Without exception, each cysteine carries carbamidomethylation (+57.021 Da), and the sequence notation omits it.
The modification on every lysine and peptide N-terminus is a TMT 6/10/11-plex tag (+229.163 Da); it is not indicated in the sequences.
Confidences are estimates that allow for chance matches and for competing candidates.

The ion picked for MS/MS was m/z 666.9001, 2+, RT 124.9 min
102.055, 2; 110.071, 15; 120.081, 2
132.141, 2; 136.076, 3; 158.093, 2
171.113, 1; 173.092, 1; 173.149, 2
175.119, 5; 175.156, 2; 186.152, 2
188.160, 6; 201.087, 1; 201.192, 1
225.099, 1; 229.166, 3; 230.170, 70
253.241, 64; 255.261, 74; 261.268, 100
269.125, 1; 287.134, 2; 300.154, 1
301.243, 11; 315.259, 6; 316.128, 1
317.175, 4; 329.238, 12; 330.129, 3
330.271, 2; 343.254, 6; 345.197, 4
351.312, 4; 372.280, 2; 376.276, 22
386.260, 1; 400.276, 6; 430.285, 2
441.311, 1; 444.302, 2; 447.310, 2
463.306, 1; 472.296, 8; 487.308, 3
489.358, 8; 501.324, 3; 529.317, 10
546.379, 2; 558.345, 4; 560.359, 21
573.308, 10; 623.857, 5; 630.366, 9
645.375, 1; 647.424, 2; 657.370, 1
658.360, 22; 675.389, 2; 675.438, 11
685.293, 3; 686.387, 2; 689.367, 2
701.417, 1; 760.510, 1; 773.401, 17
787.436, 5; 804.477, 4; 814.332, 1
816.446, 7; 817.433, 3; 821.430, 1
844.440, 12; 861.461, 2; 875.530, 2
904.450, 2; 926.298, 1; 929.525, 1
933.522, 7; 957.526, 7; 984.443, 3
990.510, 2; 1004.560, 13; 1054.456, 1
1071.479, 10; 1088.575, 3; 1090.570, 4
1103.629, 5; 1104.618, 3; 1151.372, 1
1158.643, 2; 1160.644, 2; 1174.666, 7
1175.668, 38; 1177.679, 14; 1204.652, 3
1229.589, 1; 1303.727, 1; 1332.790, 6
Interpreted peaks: y1 (376.276); y2 (489.358); y3 (675.438); y4 (804.477); y5 (933.522); y6 (1004.560); b1 (329.238); b2 (400.276); b3 (529.317); b4 (658.360); b5 (844.440); b6 (957.526); a1 (301.243); a2 (372.280); a3 (501.324); a4 (630.366); a5 (816.446); a6 (929.525); precursor (1332.790); immonium E (102.055); tag ion (230.170)
Top hit: VAEEWIK (prob. 0.99)
Molecular formula: C57[13C]8H103N11[15N]2O16
Calculated mass: 1331.7855 Da
Backbone bonds with an ion: 6 of 6
Observed mass: 1331.786 Da
Order not fixed by the main ion series: none

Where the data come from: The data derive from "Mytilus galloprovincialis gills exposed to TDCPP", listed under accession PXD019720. The sample under study is from Mytilus galloprovincialis. Conditions of this sample: run type: fraction series; material: gills; mixed conditions: control, solvent control (acetone) and TDCPP 10 µg/L at 7 and 28 days; extract: high pH reversed-phase peptide fraction; fraction: fraction 4. Digestion of the proteins employed trypsin. The spectra were recorded on LTQ Orbitrap Elite.